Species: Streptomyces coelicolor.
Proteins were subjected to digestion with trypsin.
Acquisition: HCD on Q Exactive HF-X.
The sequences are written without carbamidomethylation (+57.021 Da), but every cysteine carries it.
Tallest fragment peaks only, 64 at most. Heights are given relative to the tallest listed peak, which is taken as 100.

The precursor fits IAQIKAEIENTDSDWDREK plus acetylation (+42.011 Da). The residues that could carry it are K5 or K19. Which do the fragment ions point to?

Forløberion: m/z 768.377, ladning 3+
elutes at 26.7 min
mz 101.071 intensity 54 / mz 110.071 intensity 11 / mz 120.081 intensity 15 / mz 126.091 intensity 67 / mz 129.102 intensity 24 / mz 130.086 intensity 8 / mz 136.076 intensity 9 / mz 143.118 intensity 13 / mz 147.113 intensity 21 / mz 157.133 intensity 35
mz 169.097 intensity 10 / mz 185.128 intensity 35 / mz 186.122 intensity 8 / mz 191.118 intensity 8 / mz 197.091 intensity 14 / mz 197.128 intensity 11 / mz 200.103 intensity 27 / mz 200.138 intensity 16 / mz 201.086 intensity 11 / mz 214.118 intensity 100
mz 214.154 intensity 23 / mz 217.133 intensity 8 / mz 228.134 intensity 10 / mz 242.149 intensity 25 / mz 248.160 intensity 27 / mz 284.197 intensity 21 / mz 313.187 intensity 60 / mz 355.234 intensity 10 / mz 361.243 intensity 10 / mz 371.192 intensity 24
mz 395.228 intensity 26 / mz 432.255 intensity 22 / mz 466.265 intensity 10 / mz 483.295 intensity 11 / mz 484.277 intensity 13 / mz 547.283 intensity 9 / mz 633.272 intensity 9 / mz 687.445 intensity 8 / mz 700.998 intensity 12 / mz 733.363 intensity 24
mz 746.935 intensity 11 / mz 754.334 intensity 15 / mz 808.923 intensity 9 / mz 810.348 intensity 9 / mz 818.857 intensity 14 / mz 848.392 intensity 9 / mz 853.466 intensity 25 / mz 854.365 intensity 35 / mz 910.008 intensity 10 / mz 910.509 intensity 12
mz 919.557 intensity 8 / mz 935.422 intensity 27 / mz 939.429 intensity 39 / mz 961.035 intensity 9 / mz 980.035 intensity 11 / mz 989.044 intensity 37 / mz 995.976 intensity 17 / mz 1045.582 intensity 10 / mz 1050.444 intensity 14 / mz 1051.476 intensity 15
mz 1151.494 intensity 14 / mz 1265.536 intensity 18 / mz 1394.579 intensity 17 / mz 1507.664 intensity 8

The modification sits at K5, so the peptide is IAQIK[+42.0106]AEIENTDSDWDREK. ion(s): y3 at 432.255, y5 at 733.363 and y7 at 935.422 | fits: K5 | does not fit: K19.

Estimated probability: 99%
What each peak is: 147.113 y1 +K | 432.255 y3 +RE | 547.283 y4 +D | 733.363 y5 +W | 848.392 y6 +D | 935.422 y7 +S | 1050.444 y8 +D | 1151.494 y9 +T | 1265.536 y10 +N | 633.272 y10^2 | 1394.579 y11 +E | 1507.664 y12 +I | 754.334 y12^2 | 818.857 y13^2 +E | 939.429 y15^2 +K[+42.0106]A | 995.976 y16^2 +I | 185.128 b2 +IA | 313.187 b3 +Q | 129.102 y1-H2O | 130.086 y1-NH3 | 810.348 y13-NH3^2 | 1051.476 y17-NH3^2 | 157.133 a2 | 355.234 int IK[+42.0106]A | 371.192 int K[+42.0106]AE | 483.295 int AQIK[+42.0106] | 484.277 int IK[+42.0106]AE | 101.071 imm Q | 126.091 imm K(ac)-NH3 | 143.118 imm K(ac)